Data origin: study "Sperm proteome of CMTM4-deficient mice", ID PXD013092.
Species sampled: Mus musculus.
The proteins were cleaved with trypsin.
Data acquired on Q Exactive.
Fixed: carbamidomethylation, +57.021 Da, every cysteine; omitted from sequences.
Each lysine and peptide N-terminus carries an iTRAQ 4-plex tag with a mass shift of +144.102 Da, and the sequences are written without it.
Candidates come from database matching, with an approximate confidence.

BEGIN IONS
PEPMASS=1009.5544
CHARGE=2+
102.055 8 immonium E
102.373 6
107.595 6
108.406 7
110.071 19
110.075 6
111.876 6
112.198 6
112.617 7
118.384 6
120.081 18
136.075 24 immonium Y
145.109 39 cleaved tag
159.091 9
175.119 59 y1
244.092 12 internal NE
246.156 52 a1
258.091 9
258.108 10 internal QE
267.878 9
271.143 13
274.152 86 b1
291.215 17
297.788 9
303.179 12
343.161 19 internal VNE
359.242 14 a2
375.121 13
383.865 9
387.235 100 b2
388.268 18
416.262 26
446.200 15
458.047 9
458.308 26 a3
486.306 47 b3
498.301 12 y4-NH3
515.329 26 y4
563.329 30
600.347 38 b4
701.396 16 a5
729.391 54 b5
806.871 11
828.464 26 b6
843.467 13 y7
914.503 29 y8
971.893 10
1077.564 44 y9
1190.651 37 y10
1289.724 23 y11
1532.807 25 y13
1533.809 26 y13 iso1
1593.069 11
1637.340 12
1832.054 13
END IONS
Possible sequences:
* ELVNEVIYAAQENLIR, 99%
Elemental formula: C87[13C]3H148N23[15N]O28
Error: -1.2 ppm
Explained intensity: 72%
Bonds covered: 11 of 15
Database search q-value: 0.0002
From protein: Beta-gamma crystallin domain containing 3 (Crybg3, A0A338P6N4)
Protein positions: 1287-1302
Organism: Mus musculus